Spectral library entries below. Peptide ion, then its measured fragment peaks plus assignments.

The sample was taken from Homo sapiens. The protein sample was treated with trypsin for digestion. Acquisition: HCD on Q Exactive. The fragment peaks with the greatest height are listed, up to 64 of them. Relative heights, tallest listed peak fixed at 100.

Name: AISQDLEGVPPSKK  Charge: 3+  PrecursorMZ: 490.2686
```
mz[110.071]=16
mz[112.086]=4
mz[115.021]=3
mz[116.070]=4
mz[120.080]=10
mz[126.054]=4
mz[129.065]=3
mz[129.102]=43 = y1-H2O+
mz[130.086]=10 = y1-NH3+
mz[133.043]=5
mz[136.075]=18
mz[147.112]=13 = y1+
mz[157.133]=86 = a2+
mz[158.091]=5
mz[173.128]=4 = int. IS-CO
mz[175.118]=24
mz[181.060]=5
mz[185.128]=25 = b2+
mz[186.122]=6
mz[187.144]=18
mz[201.122]=10 = int. IS
mz[215.138]=5
mz[216.097]=12 = int. SQ
mz[216.133]=7 = int. SK
mz[222.148]=6
mz[229.117]=5 = int. DL
mz[239.174]=3
mz[240.132]=3
mz[244.091]=4 = int. QD
mz[276.064]=6
mz[278.676]=16 = y5++
mz[282.144]=4 = int. PPS
mz[300.153]=3 = int. LEG
mz[313.186]=6 = int. PSK
mz[314.098]=4
mz[331.123]=15 = int. SQD
mz[362.238]=5 = y3+
mz[410.238]=9 = int. PPSK
mz[428.250]=8
mz[439.228]=3
mz[444.206]=3 = int. ISQD
mz[459.291]=16 = y4+
mz[470.248]=5
mz[470.706]=7
mz[473.196]=3
mz[484.267]=8 = prec-H2O+++
mz[492.280]=44
mz[538.333]=5 = y5-H2O+
mz[556.343]=61 = y5+
mz[574.330]=7
mz[575.240]=6
mz[580.919]=6
mz[583.011]=8
mz[599.308]=5
mz[619.706]=4
mz[642.841]=100 = y12++
mz[646.350]=6
mz[705.370]=7
mz[712.437]=8 = y7+
mz[714.303]=3
mz[814.389]=5 = b8+
mz[841.471]=5 = y8+
mz[940.401]=4
mz[1069.583]=5 = y10+
```
Assignment confidence: 99%